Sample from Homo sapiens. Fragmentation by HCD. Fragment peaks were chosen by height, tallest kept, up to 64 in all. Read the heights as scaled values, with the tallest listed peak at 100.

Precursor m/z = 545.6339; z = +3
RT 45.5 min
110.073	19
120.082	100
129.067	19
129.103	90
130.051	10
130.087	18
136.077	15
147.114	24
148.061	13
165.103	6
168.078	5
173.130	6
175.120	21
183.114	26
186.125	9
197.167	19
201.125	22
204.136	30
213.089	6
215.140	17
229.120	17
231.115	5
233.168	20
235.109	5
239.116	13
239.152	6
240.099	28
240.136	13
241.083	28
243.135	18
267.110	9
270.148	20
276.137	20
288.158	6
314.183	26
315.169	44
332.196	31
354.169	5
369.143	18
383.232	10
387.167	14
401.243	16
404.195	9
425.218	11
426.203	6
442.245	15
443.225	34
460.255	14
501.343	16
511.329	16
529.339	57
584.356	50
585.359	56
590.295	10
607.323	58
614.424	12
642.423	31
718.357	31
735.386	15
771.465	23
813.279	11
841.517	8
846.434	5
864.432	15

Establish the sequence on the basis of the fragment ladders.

The precursor sits at m/z 545.6339 with charge 3+, so the neutral mass is 1633.880 Da.

Start at 19.018 (water plus a proton) and follow the y series from the C-terminus:
y1 147.114: +128.096 = K
y2 204.136: +57.022 = G
y3 332.196: +128.060 = Q
y4 460.255: +128.059 = Q
y5 607.323: +147.068 = F
y6 735.386: +128.063 = Q
y7 864.432: +129.046 = E
From: last y ion; to: whole peptide (MH+); difference: 770.46 = a gap (residues unknown)

b-ion series, N-terminus onward, starting at 1.007 (a proton):
b ion 529.339: +528.332 = a gap (residues unknown)
b ion 642.423: +113.084 = L/I
b ion 771.465: +129.042 = E

Putting the steps together: (528.332 Da)LEEQFQQGK. This is not a full sequence. Any L could be I.

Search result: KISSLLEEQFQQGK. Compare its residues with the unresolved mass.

KISSL accounts for the 528.332 gap (calc. 528.327).
The peptide's calculated mass is 1633.868 Da.

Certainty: high
Peaks accounted for: imm. F at 120.082 | y1-H2O at 129.103 | y1-NH3 at 130.087 | y1 at 147.114 | internal IS-CO at 173.130 | internal IS-H2O at 183.114 | y2-H2O at 186.125 | internal IS at 201.125 | y2 at 204.136 | internal LE-CO at 215.140 | internal LE at 243.135 | internal ISS-H2O at 270.148 | internal QF at 276.137 | internal ISS at 288.158 | y3-H2O at 314.183 | y3-NH3 at 315.169 | y3 at 332.196 | internal ISSL at 401.243 | internal QFQ at 404.195 | b8-NH3(2+) at 442.245 | y4-NH3 at 443.225 | y4 at 460.255 | a5 at 501.343 | b5-H2O at 511.329 | b5 at 529.339 | y5-NH3 at 590.295 | y5 at 607.323 | a6 at 614.424 | b6 at 642.423 | y6-NH3 at 718.357 | y6 at 735.386 | b7 at 771.465 | y7 at 864.432